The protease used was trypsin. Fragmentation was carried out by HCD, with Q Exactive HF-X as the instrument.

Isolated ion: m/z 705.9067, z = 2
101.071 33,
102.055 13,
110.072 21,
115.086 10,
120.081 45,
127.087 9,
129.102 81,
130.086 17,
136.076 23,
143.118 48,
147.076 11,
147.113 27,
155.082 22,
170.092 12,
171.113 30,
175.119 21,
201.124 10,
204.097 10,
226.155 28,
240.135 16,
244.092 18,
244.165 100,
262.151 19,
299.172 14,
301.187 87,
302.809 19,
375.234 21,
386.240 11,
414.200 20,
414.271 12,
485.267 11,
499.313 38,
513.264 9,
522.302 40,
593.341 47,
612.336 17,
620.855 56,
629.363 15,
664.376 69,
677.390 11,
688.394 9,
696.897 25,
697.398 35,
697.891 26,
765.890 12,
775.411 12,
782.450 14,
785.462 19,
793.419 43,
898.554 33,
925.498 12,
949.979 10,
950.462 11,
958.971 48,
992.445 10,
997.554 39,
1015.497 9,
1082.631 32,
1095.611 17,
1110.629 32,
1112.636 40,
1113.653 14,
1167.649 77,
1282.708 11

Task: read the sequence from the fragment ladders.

Given a precursor m/z of 705.9067 and a charge of 2+, the neutral mass equals 1409.799 Da.

We read the y series from the C-terminus, starting from water plus a proton (19.018):
y1 147.113: +128.095 = K
y2 244.165: +97.052 = P
y3 301.187: +57.022 = G
y4 414.271: +113.084 = L/I
y6 629.363: +215.092 = a mass that would fit N + T, or Q + S
y7 785.462: +156.099 = R
y8 898.554: +113.092 = L/I
y10 1112.636: +214.082 = a mass that would fit D + V
Last y ion to MH+: 298.17 = residues not identified by this step

b series from the N-terminal end, starting value H+ (1.007):
b2 171.113: +170.106 = a mass that would fit A + V, or G + L/I
b3 299.172: +128.059 = Q
b4 414.200: +115.028 = D
b5 513.264: +99.064 = V
b7 782.450: +269.186 = a mass that would fit L/I + R
b9 997.554: +215.104 = a mass that would fit N + T, or Q + S
b10 1110.629: +113.075 = L/I
b11 1167.649: +57.020 = G
Last b ion to whole peptide (MH+, less water): 225.15 = a mass that would fit K + P

Reading, N- to C-terminus: <gap 170.106>QDVLR<gap 215.104>LGPK (unresolved stretches are given as masses). L = Leu or Ile.

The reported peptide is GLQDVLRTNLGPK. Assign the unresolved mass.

170.106: GL, 170.106 by calculation
215.104: TN, 215.091 by calculation
Its calculated mass is 1409.799 Da, and the precursor gives 1409.799.

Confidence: 0.99
Peaks accounted for: y2 at 244.165, y3 at 301.187, y1-18 at 129.102, b11 at 1167.649, y11^2 at 620.855, a2 at 143.118, y10 at 1112.636, b9 at 997.554, y9^2 at 499.313, precursor-17^2 at 697.398, y8 at 898.554, Q immonium at 101.071, b10 at 1110.629, a10 at 1082.631, b2 at 171.113, y2-18 at 226.155, y1 at 147.113, precursor-18^2 at 696.897, int. GP at 155.082, b4 at 414.200, y7 at 785.462, int. QD at 244.092, y1-17 at 130.086, y6-17 at 612.336, y10-17 at 1095.611, y6 at 629.363, b7 at 782.450, b3 at 299.172, y4 at 414.271, y12^2 at 677.390, b5 at 513.264, int. GP-28 at 127.087
Apparently also in the isolation window: KEKPELAEPSHLNGPSSDLEAAFLSR, charge 4, m/z 706.36; its peaks: y1 at 175.119, y2 at 262.151, y3 at 375.234, b3 at 386.240, y4 at 522.302, y5 at 593.341, y6 at 664.376, y7 at 793.419, b8 at 925.498